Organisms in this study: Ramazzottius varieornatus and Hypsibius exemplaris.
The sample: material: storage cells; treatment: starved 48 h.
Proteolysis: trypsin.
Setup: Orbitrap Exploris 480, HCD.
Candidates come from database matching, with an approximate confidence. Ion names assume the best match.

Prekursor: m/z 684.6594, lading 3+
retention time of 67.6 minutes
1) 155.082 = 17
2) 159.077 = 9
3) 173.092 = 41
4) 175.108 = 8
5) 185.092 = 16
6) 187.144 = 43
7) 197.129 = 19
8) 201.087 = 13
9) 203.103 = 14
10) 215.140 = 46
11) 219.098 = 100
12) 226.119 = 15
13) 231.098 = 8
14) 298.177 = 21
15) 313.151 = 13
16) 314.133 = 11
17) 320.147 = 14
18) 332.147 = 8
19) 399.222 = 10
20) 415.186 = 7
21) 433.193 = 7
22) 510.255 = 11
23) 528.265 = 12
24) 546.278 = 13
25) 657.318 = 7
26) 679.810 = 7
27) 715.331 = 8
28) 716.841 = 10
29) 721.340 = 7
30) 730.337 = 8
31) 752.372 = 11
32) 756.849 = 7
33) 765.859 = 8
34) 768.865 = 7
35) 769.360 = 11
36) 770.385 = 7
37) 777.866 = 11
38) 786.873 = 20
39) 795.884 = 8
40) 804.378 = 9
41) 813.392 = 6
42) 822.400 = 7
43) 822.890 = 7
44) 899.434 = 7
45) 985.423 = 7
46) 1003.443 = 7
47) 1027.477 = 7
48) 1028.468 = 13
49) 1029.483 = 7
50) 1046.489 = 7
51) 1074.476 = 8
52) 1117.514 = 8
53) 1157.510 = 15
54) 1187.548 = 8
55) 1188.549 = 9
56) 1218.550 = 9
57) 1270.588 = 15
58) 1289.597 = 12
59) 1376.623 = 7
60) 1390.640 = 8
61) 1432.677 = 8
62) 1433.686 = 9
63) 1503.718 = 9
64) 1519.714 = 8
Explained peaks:
219.098,y2
320.147,y3
215.140,b2
546.278,b5
1046.489,b9
1432.677,b12
716.841,b12^2
1503.718,b13
752.372,b13^2
795.884,b14^2
201.087,y2-H2O
1117.514,y11-H2O
197.129,b2-H2O
298.177,b3-H2O
399.222,b4-H2O
528.265,b5-H2O
770.385,b7-H2O
899.434,b8-H2O
1028.468,b9-H2O
786.873,b14-H2O^2
822.400,b15-H2O^2
822.890,b15-NH3^2
187.144,a2
155.082,int AT-H2O
159.077,int AS
173.092,int AT
175.108,int TT-CO
185.092,int TT-H2O
203.103,int TT
231.098,int TE
314.133,int TTE-H2O
332.147,int TTE
433.193,int TTTE
1433.686,b12 iso1
Proposed sequence: ITTTELEEERTEASAATAE (strong)
Modified residues: none; Formula: C83H138N22O38; Monoisotopic mass: 2050.9542 Da; Explained intensity: 68%; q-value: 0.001; Taxon: Hypsibius exemplaris; Observed mass: 2050.956 Da; Order not fixed by the main ion series: I1-T2, T3-E5, L6-E9, R10-E12, A18-E19